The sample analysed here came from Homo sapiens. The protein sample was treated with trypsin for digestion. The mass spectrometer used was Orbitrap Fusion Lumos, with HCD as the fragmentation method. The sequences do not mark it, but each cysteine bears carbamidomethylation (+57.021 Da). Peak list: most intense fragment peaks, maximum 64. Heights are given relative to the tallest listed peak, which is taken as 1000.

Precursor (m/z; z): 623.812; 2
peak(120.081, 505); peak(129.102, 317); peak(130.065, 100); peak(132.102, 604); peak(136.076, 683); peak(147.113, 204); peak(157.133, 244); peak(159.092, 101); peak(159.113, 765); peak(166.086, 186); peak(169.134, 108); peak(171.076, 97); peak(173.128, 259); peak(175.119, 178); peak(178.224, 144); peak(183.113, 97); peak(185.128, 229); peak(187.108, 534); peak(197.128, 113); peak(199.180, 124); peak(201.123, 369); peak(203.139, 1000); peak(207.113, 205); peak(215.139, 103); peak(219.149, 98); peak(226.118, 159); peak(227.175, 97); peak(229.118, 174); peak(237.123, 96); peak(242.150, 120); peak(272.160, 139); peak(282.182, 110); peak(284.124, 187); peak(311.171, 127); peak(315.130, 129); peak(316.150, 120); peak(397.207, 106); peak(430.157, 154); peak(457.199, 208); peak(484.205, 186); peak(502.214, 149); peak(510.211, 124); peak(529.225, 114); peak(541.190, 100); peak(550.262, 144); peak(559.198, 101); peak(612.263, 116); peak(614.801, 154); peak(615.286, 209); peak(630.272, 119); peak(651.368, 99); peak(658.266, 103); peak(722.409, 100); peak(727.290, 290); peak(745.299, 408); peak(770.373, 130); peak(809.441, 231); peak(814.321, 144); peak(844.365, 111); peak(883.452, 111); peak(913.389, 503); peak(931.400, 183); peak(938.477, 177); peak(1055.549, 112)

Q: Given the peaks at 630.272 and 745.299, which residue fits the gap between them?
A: They sit 115.027 apart, and that matches aspartate (D) (residue mass 115.027).

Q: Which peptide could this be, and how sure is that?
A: SVEDAQDVSLAL
Conf.: very strong
Alternative assignments: none

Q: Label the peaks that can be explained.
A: 132.10 -> y1, 159.11 -> a2, 185.13 -> y2-H2O, 187.11 -> b2, 203.14 -> y2, 272.16 -> SLA internal, 315.13 -> DAQ internal, 316.15 -> b3, 430.16 -> DAQD internal, 484.21 -> b5-H2O, 502.21 -> b5, 612.26 -> b6-H2O, 614.80 -> precursor-H2O²⁺, 630.27 -> b6, 727.29 -> b7-H2O, 745.30 -> b7, 844.37 -> b8, 913.39 -> b9-H2O, 931.40 -> b9

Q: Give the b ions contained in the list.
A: b2, b3, b5, b6, b7, b8 and b9.

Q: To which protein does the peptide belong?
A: Collagen alpha-3(VI) chain (COL6A3, P12111), residues 1755 to 1766.

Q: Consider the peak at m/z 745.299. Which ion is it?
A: mz=745.299; ion=b7; description=the first 7 residues (SVEDAQD), charge 1+